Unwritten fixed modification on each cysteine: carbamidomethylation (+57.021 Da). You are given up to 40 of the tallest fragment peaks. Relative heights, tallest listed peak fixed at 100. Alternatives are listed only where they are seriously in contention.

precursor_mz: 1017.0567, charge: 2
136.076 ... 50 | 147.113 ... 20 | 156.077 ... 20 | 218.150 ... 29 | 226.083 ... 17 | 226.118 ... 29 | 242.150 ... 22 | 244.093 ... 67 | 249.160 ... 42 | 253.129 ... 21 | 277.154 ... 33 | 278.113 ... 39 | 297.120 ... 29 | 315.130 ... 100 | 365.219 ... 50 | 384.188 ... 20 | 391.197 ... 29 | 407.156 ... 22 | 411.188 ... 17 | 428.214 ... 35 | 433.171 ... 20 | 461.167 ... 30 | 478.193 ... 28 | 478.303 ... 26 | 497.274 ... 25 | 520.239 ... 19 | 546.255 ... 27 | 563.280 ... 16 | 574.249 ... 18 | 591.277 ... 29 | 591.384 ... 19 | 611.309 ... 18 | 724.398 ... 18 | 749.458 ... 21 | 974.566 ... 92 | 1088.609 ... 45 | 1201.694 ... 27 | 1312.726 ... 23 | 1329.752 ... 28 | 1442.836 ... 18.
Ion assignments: 147.113 is y1 | 218.150 is y2 | 365.219 is y3 | 478.303 is y4 | 591.384 is y5 | 749.458 is y7 | 974.566 is y9 | 1088.609 is y10 | 1201.694 is y11 | 1329.752 is y12 | 1442.836 is y13 | 277.154 is b2 | 391.197 is b3 | 520.239 is b4 | 591.277 is b5 | 1312.726 is y12-NH3 | 574.249 is b5-NH3 | 249.160 is a2 | 563.280 is a5 | 226.083 is internal NE-H2O | 226.118 is internal PQ | 242.150 is internal IQ | 244.093 is internal NE | 278.113 is internal YN | 297.120 is internal NEA-H2O | 315.130 is internal NEA | 384.188 is internal PQSA | 407.156 is internal YNE | 428.214 is internal NEAI | 478.193 is internal YNEA | 497.274 is internal PQSAL | 136.076 is Y immonium
Candidate: LYNEAIQLNPQSALLFAK, confident, 99%
Molecular formula: C94H149N23O27
Calculated mass: 2032.0993 Da
Explained intensity: 86%
Backbone bonds with an ion: 14 of 17
Precursor neutral mass: 2032.099 Da

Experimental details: The study's record names Spodoptera frugiperda and Trichoplusia ni. The sample: strain: Sf21; material: cells; extract: tryptic peptides, high pH reversed-phase prefractionated; method: MaxQuant Andromeda peak list, HCD FTMS. Enzyme used for proteolysis: trypsin. Where isotope peaks gave a fragment's charge, it was converted to its singly charged m/z.